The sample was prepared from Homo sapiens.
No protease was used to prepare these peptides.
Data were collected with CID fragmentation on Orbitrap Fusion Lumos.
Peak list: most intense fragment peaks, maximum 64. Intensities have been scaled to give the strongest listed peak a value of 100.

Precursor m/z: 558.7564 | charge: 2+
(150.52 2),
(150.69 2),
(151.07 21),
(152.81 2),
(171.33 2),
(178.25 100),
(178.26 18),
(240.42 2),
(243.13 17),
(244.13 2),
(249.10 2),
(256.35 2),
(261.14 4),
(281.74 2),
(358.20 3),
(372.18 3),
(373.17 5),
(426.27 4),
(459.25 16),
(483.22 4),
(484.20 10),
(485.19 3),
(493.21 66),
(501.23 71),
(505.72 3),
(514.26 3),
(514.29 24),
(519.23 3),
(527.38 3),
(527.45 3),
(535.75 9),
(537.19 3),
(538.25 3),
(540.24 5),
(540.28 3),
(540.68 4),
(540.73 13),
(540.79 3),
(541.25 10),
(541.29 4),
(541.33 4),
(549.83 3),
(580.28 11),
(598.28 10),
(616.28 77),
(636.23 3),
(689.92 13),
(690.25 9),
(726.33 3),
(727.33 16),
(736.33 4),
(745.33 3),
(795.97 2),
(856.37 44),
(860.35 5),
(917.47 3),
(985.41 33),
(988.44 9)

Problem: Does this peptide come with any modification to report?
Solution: The answer is no.

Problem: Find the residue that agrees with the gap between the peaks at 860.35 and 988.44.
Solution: The gap comes to 128.09. The residue that fits is lysine (K), residue mass 128.09.

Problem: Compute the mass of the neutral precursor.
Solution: Mass (neutral) 1115.498 Da, computed as (m/z − 1.00728) × 2.

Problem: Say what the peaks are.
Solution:
* 243.13 = y2-H2O
* 244.13 = internal KD
* 261.14 = y2
* 373.17 = internal KDE
* 483.22 = b5-H2O
* 484.20 = b5-NH3
* 485.19 = internal EPEE
* 493.21 = b9 2+
* 501.23 = b5
* 519.23 = y4
* 598.28 = b6
* 616.28 = y5
* 727.33 = b7
* 745.33 = y6
* 856.37 = b8
* 860.35 = y7
* 985.41 = b9
* 988.44 = y8

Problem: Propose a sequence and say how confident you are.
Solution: GAKDEPEEEL
Confidence in the match: 99%
Runners-up: none found

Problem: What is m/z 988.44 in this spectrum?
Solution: It is y8 at m/z 988.44: the last 8 residues (KDEPEEEL), charge 1+.

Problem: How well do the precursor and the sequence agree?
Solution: Computed m/z 558.7564, giving 0.0 ppm error.